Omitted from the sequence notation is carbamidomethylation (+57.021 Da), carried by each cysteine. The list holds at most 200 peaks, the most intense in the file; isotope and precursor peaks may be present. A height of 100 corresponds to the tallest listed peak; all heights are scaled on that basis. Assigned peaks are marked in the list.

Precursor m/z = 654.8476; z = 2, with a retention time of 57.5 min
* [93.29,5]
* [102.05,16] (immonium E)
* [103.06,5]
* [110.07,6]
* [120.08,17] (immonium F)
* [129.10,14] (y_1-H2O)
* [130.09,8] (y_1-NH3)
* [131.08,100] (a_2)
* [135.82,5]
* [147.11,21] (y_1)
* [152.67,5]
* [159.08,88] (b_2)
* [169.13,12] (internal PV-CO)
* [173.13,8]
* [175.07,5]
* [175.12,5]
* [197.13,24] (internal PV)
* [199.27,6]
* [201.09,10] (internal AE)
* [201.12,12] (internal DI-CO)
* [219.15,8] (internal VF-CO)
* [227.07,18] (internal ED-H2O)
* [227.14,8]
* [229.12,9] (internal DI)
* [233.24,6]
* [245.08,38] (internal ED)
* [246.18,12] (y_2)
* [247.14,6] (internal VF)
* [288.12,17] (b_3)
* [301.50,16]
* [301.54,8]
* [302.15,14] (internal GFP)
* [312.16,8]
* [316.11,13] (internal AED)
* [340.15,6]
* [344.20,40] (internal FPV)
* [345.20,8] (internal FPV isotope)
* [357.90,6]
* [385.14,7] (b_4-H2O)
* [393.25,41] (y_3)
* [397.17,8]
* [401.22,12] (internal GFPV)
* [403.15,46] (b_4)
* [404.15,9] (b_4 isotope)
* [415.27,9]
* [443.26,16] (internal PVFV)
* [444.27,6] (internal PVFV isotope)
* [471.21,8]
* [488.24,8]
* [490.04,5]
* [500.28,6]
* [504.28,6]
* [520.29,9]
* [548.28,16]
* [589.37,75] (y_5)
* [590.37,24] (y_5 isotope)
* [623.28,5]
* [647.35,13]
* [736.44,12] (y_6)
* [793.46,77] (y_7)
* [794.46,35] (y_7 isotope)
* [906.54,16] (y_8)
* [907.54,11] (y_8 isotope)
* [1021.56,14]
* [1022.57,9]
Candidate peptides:
1. SAEDIGFPVFVK, 99%
Molecular formula: C62H93N13O18 | Matched intensity: 80% | Bonds covered: 9 of 11 | Measured neutral mass: 1307.681 Da | Stretches of unproven order: S1-A2, P8-V9

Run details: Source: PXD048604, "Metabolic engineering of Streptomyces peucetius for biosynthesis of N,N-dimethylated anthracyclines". Sampled organism(s): Streptomyces peucetius subsp. caesius. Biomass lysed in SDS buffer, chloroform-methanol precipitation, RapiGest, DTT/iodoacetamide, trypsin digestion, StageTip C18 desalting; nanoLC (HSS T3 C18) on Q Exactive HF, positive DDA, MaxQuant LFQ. The digestion used trypsin. These are HCD spectra acquired on Q Exactive HF.